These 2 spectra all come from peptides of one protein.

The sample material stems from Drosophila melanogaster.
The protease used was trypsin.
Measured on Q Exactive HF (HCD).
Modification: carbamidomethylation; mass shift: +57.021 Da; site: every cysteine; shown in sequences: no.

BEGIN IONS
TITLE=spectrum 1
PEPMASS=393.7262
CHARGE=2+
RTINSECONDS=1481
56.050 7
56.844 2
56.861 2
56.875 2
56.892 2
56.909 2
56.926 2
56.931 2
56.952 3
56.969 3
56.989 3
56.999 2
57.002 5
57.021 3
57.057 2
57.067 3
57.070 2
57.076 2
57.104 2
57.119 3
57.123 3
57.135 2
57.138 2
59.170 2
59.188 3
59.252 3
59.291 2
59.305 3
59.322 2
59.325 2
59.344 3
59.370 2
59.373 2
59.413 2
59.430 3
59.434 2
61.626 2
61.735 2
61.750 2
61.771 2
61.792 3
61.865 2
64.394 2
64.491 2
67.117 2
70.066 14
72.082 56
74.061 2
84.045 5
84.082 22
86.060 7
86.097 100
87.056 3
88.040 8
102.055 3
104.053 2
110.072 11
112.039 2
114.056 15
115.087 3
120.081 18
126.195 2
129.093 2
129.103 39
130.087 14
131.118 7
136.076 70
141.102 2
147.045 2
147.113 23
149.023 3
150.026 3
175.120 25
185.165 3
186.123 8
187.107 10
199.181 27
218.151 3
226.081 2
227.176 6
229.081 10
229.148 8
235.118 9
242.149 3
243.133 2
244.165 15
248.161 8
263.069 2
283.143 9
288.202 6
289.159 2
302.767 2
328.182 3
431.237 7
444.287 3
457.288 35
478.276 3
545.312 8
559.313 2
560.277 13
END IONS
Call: IIEAAGGR (0.85)
Peak annotations: {"175.120": "y1", "289.159": "y3", "431.237": "y5", "560.277": "y6", "227.176": "b2", "328.182": "y7-18^2", "199.181": "a2", "84.045": "immonium E-18", "86.097": "immonium L/I", "102.055": "immonium E"}

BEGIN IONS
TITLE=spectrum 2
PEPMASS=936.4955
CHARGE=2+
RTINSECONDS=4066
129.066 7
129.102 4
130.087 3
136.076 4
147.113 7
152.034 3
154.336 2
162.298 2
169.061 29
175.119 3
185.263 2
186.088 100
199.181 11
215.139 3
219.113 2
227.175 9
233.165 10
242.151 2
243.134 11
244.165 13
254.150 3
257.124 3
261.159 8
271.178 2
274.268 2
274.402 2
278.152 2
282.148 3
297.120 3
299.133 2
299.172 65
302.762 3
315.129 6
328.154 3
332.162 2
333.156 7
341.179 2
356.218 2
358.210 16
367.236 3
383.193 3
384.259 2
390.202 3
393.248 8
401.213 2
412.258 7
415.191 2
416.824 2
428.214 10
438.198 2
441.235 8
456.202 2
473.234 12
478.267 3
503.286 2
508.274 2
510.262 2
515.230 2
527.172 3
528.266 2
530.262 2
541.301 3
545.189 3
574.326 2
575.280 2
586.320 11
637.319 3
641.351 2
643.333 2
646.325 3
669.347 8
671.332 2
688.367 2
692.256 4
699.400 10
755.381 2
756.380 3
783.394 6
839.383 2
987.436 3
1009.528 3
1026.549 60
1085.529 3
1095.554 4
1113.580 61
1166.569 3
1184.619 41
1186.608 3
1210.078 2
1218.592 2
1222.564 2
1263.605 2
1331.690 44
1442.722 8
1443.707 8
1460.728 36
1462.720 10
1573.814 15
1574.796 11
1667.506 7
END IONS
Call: GQIIEFASPTELLDNPK (0.99)
Peak annotations: {"147.113": "y1", "244.165": "y2", "358.210": "y3", "473.234": "y4", "586.320": "y5", "699.400": "y6", "1026.549": "y9", "1113.580": "y10", "1184.619": "y11", "1331.690": "y12", "1460.728": "y13", "1573.814": "y14", "186.088": "b2", "299.172": "b3", "412.258": "b4", "541.301": "b5", "688.367": "b6", "129.102": "y1-18", "130.087": "y1-17", "341.179": "y3-17", "1009.528": "y9-17", "1442.722": "y13-18", "1443.707": "y13-17", "169.061": "b2-17", "282.148": "b3-17", "271.178": "a3", "384.259": "a4", "199.181": "II-28 internal", "215.139": "IE-28 internal", "219.113": "FA internal", "227.175": "II internal", "242.151": "QI internal", "243.134": "IE internal", "356.218": "IIE internal", "390.202": "IEF internal", "441.235": "PTEL internal", "503.286": "IIEF internal", "669.347": "PTELLD internal"}

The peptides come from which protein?
ABC-type glutathione-S-conjugate transporter (MRP, Q7KTC0).